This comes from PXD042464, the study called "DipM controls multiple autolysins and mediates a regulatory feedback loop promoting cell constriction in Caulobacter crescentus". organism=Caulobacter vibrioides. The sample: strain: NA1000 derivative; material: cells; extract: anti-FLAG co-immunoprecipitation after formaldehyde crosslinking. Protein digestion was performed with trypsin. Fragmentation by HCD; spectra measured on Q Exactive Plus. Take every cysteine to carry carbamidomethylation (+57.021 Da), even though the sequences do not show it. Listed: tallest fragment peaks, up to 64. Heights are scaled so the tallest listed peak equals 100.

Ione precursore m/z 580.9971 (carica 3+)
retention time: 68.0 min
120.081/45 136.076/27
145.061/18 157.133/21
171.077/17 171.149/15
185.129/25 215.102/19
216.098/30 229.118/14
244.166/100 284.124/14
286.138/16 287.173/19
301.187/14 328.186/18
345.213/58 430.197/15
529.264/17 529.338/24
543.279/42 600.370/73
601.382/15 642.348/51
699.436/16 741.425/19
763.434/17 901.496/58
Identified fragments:
y2: 244.166
y6: 600.370
y3: 345.213
y9: 901.496
b7: 642.348
b6: 543.279
b3: 216.098
int AL: 185.129
y5: 529.338
int AL-CO: 157.133
int VD: 215.102
b8: 741.425
y3-NH3: 328.186
b2: 145.061
y15^2: 763.434
y7: 699.436
int AVD: 286.138
b5: 430.197
int DI: 229.118
ID: SGAVDIVVVDSVAALTPK
Assignment confidence: almost certain
Could also be: n/a
Mods: none
Precursor error: +1.5 ppm
Intensity explained: 78%
Bond coverage: 12 of 17
From protein: Protein RecA (recA, B8H3I7)
Observed mass: 1739.969 Da
Residues whose order the peaks leave open: S1-G2, V4-D5, D10-S11, A14-L15, P17-K18